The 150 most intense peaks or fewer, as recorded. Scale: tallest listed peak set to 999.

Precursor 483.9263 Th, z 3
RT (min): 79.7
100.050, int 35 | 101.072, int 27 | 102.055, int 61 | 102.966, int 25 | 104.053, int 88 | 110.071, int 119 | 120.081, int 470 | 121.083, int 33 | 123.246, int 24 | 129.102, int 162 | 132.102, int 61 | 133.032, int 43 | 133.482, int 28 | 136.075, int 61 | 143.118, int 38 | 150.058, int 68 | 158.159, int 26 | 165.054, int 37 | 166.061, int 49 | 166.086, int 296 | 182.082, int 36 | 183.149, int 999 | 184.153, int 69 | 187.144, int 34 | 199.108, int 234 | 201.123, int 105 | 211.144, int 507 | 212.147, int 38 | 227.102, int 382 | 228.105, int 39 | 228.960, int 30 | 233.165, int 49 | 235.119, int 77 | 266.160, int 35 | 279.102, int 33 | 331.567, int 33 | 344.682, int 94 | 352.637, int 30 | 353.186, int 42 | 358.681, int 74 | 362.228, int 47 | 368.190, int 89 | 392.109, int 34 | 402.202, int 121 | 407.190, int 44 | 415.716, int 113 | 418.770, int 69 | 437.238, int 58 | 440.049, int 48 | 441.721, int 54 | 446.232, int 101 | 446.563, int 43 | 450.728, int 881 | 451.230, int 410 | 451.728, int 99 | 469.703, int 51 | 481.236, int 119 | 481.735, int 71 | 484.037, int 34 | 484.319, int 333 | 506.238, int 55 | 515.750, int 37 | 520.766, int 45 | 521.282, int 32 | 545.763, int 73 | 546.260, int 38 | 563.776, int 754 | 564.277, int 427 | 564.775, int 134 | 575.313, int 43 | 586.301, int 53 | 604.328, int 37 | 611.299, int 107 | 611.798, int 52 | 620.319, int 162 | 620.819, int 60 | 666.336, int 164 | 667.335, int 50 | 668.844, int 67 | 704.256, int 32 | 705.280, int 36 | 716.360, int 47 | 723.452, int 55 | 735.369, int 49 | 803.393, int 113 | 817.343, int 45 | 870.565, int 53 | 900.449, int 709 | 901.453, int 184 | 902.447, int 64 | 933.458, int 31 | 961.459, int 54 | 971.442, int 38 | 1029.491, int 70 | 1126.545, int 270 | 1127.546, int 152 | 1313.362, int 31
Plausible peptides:
1. IPLPEPHARAAMF [firm]
Mods: none | Error: -1.9 ppm | Intensity explained: 71% | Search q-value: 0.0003 | Measured neutral mass: 1448.757 Da
Identified fragments: 166.09 is y1 | 666.34 is y6 | 803.39 is y7 | 402.20 is y7 2+ | 900.45 is y8 | 450.73 is y8 2+ | 1029.49 is y9 | 1126.55 is y10 | 563.78 is y10 2+ | 620.32 is y11 2+ | 668.84 is y12 2+ | 446.23 is y12 3+ | 211.14 is b2 | 183.15 is a2 | 199.11 is int. PE-CO | 227.10 is int. PE | 235.12 is int. PH | 437.24 is int. PLPE | 604.33 is int. PHARAA | 102.06 is Imm-E | 104.05 is Imm-M | 110.07 is Imm-H | 120.08 is Imm-F | 121.08 is Imm-F iso1 | 184.15 is a2 iso1 | 212.15 is b2 iso1 | 228.11 is int. PE iso1 | 446.56 is y12 3+ iso1 | 451.23 is y8 2+ iso1 | 451.73 is y8 2+ iso2 | 564.28 is y10 2+ iso1 | 564.78 is y10 2+ iso2 | 620.82 is y11 2+ iso1 | 667.34 is y6 iso1 | 901.45 is y8 iso1 | 1127.55 is y10 iso1

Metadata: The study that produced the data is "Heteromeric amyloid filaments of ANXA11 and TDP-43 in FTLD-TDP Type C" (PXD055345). Species of origin: Homo sapiens. Enzyme used for proteolysis: chymotrypsin. The measurements used Q Exactive Plus as the mass spectrometer and HCD for fragmentation.